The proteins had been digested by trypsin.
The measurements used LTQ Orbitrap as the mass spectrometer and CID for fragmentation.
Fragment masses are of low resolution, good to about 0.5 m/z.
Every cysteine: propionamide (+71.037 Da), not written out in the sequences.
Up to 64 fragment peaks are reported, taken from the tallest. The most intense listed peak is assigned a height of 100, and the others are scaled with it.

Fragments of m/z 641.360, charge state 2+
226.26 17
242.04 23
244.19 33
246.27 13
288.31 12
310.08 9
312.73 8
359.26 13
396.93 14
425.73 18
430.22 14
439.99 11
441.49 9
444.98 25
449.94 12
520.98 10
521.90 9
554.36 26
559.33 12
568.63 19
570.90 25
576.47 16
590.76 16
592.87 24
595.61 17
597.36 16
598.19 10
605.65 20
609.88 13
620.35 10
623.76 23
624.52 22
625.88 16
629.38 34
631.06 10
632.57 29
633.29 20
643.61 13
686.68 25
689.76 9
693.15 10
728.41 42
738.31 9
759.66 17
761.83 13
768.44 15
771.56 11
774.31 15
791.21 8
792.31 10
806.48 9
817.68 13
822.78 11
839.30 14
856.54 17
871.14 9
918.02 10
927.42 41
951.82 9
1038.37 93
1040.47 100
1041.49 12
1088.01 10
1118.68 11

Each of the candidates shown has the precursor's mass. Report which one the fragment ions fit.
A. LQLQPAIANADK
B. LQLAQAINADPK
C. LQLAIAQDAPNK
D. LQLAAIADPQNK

Candidate B.

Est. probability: 99%
Annotation: y10 at 1040.47, b10 at 1038.37, y7 at 728.41, y9 at 927.42, y2 at 244.19, precursor-H2O^2 at 632.57, b5 at 554.36, b2 at 242.04, y8 at 856.54, y4 at 430.22, y3 at 359.26, y10 13C at 1041.49, y10^2 at 520.98, b7 at 738.31